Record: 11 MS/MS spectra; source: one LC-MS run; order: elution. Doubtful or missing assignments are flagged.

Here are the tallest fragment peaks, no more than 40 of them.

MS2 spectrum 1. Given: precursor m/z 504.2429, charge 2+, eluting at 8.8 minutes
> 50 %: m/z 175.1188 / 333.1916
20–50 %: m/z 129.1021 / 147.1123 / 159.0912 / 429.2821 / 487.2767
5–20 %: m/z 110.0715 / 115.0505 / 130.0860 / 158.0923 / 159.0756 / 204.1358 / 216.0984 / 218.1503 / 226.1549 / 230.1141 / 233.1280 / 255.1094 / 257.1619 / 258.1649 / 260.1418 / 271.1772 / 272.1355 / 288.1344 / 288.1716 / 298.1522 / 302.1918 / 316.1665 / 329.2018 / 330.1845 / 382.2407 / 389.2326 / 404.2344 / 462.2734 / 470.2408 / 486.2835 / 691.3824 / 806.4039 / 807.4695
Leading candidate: GGSDFDPKGK (prob. 90%)
What each peak is:
- 115.0505: b2
- 129.1021: y1-H2O
- 130.0860: y1-NH3
- 147.1123: y1
- 204.1358: y2
- 429.2821: y4
- 691.3824: y6
- 806.4039: y7

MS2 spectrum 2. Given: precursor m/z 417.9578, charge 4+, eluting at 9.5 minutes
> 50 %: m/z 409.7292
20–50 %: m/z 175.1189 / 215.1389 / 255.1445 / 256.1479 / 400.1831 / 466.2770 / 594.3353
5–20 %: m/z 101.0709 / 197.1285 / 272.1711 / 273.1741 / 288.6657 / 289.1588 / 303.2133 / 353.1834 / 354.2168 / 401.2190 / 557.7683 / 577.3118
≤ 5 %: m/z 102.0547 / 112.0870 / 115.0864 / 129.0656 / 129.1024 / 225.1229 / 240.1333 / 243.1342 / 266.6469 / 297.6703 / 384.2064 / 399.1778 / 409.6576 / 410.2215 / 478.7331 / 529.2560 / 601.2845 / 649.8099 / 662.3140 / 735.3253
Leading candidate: QKNPSGTYRPSYDR (prob. 90%)
What each peak is:
- 101.0709: a1
- 112.0870: imm(R-NH3)
- 175.1189: y1
- 240.1333: b2-NH3
- 478.7331: y7++
- 529.2560: y8++
- 557.7683: y9++
- 601.2845: y10++
- 649.8099: y11++

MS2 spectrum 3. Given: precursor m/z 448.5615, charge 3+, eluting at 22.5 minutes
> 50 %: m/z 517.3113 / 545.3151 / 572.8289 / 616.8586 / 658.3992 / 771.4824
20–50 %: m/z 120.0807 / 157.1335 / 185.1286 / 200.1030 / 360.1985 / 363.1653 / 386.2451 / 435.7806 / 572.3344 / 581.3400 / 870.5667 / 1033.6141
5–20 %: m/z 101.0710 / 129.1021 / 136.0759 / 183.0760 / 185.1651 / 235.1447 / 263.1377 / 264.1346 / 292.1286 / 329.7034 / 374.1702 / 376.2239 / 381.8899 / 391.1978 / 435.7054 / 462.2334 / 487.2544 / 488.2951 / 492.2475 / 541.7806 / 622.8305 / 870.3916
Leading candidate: GGFVICKEEYAK (prob. 90%)
What each peak is:
- 120.0807: imm(F)
- 129.1021: y1-H2O
- 136.0759: imm(Y)
- 435.7054: y7++
- 492.2475: y8++
- 541.7806: y9++
- 870.3916: y7

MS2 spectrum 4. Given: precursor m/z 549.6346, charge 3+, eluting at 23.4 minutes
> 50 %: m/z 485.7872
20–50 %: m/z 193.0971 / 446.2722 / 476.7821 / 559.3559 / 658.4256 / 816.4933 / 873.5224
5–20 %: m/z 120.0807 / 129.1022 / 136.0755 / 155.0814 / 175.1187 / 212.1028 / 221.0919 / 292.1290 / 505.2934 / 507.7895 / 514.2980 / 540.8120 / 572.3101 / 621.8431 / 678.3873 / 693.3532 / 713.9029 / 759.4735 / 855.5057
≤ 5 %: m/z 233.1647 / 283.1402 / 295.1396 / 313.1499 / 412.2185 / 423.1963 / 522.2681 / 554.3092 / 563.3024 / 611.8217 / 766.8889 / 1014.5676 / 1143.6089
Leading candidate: GYALVENQDKQLIR (prob. 90%)
What each peak is:
- 136.0755: imm(Y)
- 175.1187: y1
- 193.0971: a2
- 221.0919: b2
- 292.1290: b3
- 507.7895: y8++
- 563.3024: y9-H2O++
- 572.3101: y9++
- 621.8431: y10++
- 678.3873: y11++
- 713.9029: y12++
- 1014.5676: y8
- 1143.6089: y9
Probably mixed in: AGPGGTVIGTLR, charge 2, m/z 549.82; its peaks: b4 283.1402, y4 446.2722, y5 559.3559, y6 658.4256, y7 759.4735, y8 816.4933

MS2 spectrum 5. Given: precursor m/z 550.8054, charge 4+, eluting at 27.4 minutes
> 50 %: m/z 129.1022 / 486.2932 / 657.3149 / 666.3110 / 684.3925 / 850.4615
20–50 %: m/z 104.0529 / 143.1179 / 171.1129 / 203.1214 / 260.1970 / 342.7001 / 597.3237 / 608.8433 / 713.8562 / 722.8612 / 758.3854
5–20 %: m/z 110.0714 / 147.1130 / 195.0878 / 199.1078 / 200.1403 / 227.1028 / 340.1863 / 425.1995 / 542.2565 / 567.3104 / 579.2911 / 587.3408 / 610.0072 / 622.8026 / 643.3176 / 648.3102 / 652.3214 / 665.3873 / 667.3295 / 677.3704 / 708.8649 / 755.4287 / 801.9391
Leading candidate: GLMAKPSGEIIERPITANFR (prob. 90%)
What each peak is:
- 104.0529: imm(M)
- 143.1179: a2
- 171.1129: b2
- 567.3104: y15+++
- 597.3237: int(PSGEII)
- 608.8433: y10++
- 610.0072: y16+++
- 665.3873: y11++
- 677.3704: y18+++
- 801.9391: y14++
- 850.4615: y15++
Probably mixed in: MVGHYWLRNSSLAPTPELK, charge 4, m/z 550.54; its peaks: y1 147.1130, y2 260.1970, b4 425.1995, y4 486.2932, y5 587.3408, y6 684.3925, y7 755.4287

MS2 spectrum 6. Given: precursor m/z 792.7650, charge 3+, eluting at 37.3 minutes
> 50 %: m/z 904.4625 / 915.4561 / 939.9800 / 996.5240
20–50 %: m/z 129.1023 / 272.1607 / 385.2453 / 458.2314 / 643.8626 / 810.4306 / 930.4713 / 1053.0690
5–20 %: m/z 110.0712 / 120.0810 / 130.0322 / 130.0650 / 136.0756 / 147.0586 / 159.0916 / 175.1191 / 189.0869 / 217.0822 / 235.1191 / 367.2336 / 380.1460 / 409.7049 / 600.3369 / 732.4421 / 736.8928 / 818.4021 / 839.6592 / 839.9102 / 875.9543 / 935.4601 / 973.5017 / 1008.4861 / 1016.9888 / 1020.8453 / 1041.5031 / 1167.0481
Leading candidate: SAILLAGMFADGTTTVRQPAVTR (prob. 90%)
What each peak is:
- 120.0810: imm(F)
- 175.1191: y1
- 272.1607: b3
- 367.2336: b4-H2O
- 385.2453: b4
- 643.8626: y12++
- 736.8928: y14++
- 810.4306: y15++
- 875.9543: y16++
- 904.4625: y17++
- 939.9800: y18++
- 996.5240: y19++
- 1053.0690: y20++

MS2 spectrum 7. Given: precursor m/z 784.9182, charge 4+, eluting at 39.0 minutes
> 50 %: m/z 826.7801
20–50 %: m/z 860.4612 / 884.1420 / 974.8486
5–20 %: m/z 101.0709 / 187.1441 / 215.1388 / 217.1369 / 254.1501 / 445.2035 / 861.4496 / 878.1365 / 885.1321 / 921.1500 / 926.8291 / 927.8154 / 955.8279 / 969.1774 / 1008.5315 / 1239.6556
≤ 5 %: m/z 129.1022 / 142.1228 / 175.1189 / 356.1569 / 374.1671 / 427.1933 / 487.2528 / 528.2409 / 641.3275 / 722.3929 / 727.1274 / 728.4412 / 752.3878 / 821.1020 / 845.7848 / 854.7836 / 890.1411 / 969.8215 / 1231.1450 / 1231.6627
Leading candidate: ITGSQATPCISEFSLFRQPAGAVRPSIFR (prob. 90%)
What each peak is:
- 101.0709: imm(Q)
- 175.1189: y1
- 187.1441: a2
- 215.1388: b2
- 254.1501: b3-H2O
- 374.1671: int(TGSQ)
- 487.2528: b5
- 641.3275: b7-H2O
- 722.3929: y19+++
- 826.7801: y22+++
- 860.4612: y23+++
- 884.1420: y24+++
- 926.8291: y25+++
- 955.8279: y26+++
- 974.8486: y27+++
- 1008.5315: y28+++
- 1231.1450: y22-NH3++
- 1239.6556: y22++

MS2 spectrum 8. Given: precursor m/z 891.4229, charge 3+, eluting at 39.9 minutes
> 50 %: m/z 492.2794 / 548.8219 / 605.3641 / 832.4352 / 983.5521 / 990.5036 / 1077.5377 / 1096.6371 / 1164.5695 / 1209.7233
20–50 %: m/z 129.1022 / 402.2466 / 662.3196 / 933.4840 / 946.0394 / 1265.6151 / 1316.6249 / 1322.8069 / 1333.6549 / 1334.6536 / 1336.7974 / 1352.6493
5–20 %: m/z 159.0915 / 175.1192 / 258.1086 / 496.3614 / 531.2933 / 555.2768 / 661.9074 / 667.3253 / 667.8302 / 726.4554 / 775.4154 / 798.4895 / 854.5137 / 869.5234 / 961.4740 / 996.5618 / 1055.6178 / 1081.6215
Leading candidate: FKDSMSITDWQPFQYLEQHGSK (prob. 60%)
What each peak is:
- 129.1022: y1-H2O
- 159.0915: imm(W)
- 667.3253: y11++
- 667.8302: y11++ M+1
- 961.4740: y8
- 1316.6249: y11-NH3
- 1333.6549: y11
- 1334.6536: y11 M+1
Probably mixed in: RILLTEQEILLSTSSGTGLMEGAVR, charge 3, m/z 892.16; its peaks: y1 175.1192, y4 402.2466, b4 496.3614, b6 726.4554, y7 775.4154, y8 832.4352, b7 854.5137, y9 933.4840, b8 983.5521, y10 990.5036, y11 1077.5377, b9 1096.6371, y12 1164.5695, b10 1209.7233, y13 1265.6151, b11 1322.8069, y14 1352.6493

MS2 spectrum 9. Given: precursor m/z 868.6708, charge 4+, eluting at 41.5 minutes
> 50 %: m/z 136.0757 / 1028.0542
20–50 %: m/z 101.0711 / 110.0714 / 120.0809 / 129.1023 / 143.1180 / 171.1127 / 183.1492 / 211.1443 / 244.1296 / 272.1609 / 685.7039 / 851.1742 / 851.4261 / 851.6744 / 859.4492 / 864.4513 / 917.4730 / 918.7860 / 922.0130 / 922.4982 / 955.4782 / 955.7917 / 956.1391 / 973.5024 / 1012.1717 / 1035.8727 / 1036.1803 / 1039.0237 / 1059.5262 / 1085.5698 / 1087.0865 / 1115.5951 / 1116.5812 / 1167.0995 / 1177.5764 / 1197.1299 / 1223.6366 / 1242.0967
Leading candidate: AVTMSDSNGYIYDPDGISPEKLAWVMELKNK (prob. 60%)
What each peak is:
- 129.1023: y1-H2O
- 136.0757: imm(Y)
- 143.1180: a2
- 171.1127: b2
- 244.1296: y2-NH3
- 272.1609: b3
- 685.7039: y18+++
- 922.0130: y16++
- 1028.0542: y18++
- 1085.5698: y19++
- 1167.0995: y20++
- 1223.6366: y21++

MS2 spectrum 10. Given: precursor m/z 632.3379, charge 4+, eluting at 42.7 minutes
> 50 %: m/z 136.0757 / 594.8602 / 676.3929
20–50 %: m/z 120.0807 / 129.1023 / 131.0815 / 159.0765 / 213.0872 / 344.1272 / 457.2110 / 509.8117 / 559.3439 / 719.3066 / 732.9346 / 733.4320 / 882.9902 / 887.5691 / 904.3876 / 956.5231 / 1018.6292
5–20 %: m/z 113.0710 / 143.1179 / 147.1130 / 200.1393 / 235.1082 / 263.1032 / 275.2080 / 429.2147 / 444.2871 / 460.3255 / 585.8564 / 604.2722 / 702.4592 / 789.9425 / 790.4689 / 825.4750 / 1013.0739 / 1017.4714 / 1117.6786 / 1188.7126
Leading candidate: GTPDMLFDANLYAVMGKLEGKKK (prob. 90%)
What each peak is:
- 120.0807: imm(F)
- 129.1023: y1-H2O
- 131.0815: a2
- 136.0757: imm(Y)
- 147.1130: y1
- 159.0765: b2
- 213.0872: int(PD)
- 235.1082: int(YA)
- 263.1032: int(FD)
- 275.2080: y2
- 344.1272: int(PDM)
- 444.2871: y8++
- 457.2110: int(PDML)
- 460.3255: y4
- 509.8117: y9++
- 559.3439: y10++
- 585.8564: y11-H2O++
- 594.8602: y11++
- 676.3929: y12++
- 702.4592: y6
- 719.3066: int(PDMLFD)
- 732.9346: y13++
- 733.4320: y13++ M+1
- 825.4750: y15++
- 882.9902: y16++
- 887.5691: y8
- 956.5231: y17++
- 1013.0739: y18++
- 1117.6786: y10
- 1188.7126: y11

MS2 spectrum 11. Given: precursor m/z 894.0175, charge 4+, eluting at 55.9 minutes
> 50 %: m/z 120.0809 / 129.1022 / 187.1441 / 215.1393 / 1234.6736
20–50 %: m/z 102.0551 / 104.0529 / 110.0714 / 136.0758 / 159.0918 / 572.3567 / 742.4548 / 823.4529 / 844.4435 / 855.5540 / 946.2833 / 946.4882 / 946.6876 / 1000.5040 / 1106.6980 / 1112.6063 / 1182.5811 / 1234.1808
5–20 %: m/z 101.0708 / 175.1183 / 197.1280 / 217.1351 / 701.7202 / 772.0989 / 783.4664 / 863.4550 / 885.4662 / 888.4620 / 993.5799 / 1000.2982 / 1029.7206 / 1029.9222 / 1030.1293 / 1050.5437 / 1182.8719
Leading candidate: RILELSAPLIPGLTAEIIELIAQHHPLTTEQR (prob. 60%)
What each peak is:
- 101.0708: imm(Q)
- 102.0551: imm(E)
- 110.0714: imm(H)
- 175.1183: y1
- 783.4664: b7
- 844.4435: y7
- 1106.6980: b10
- 1234.1808: y22++
- 1234.6736: y22++ M+1

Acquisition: The sample comes from Akkermansia muciniphila ATCC BAA-835. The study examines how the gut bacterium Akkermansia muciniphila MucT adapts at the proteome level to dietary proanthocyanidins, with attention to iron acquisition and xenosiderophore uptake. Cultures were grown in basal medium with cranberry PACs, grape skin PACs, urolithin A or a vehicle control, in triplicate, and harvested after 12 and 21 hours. Experimental condition: strain: MucT (ATCC BAA-835); material: cells; medium: basal medium; treatment: vehicle control; time: 12 h. Digestion was done with trypsin. Instrument and fragmentation method: Orbitrap Exploris 480, HCD.